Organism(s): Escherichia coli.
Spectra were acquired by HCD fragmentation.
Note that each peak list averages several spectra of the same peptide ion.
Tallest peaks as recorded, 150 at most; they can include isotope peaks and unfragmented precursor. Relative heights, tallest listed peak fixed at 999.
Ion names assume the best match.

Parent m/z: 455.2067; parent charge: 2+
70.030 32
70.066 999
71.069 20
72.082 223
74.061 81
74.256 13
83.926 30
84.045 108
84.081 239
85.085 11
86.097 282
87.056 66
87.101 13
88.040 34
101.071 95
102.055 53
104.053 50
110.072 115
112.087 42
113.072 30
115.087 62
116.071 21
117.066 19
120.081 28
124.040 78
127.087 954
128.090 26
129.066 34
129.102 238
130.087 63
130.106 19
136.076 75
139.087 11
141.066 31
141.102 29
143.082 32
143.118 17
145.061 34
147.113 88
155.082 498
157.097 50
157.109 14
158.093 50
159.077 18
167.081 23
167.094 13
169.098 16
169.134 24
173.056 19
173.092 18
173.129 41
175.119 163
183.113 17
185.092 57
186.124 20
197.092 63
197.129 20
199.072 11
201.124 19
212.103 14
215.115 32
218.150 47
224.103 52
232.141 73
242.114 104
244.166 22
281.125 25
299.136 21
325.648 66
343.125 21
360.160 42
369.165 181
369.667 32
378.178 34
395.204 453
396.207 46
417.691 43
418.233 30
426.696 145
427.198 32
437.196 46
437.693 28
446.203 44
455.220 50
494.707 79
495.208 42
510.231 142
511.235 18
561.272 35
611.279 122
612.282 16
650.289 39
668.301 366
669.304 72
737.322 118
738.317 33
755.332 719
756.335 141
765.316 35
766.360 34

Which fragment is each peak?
[(175.12, "y1 +R"), (232.14, "y2 +G"), (395.20, "y3 +Y"), (510.23, "y4 +D"), (611.28, "y5 +T"), (668.30, "y6 +G"), (755.33, "y7 +S"), (426.70, "y8^2 +P"), (155.08, "b2 +GP"), (242.11, "b3 +S"), (299.14, "b4 +G"), (157.11, "y1-H2O"), (158.09, "y1-NH3"), (215.12, "y2-NH3"), (650.29, "y6-H2O"), (325.65, "y6-H2O^2"), (737.32, "y7-H2O"), (369.17, "y7-H2O^2"), (417.69, "y8-H2O^2"), (224.10, "b3-H2O"), (281.13, "b4-H2O"), (127.09, "a2"), (446.20, "precursor-H2O^2"), (117.07, "internal-SG-CO"), (141.07, "internal-GT-H2O"), (145.06, "internal-SG"), (157.10, "internal-PS-CO"), (159.08, "internal-GT"), (167.08, "internal-PS-H2O"), (185.09, "internal-PS"), (70.07, "Imm-P"), (74.06, "Imm-T"), (88.04, "Imm-D"), (112.09, "Imm-R-NH3"), (136.08, "Imm-Y"), (71.07, "Imm-P 13C"), (128.09, "a2 13C"), (369.67, "y7-H2O^2 13C"), (396.21, "y3 13C"), (427.20, "y8^2 13C"), (511.24, "y4 13C"), (612.28, "y5 13C"), (669.30, "y6 13C"), (738.32, "y7-H2O 13C"), (756.34, "y7 13C")]

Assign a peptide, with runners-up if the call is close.
* GPSGTDYGR, 99%

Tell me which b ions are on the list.
b2, b3 and b4.

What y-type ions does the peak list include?
y1, y2, y3, y4, y5, y6, y7 and y8.

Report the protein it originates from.
Catecholate siderophore receptor Fiu (fiu, P75780), residues 155 to 163.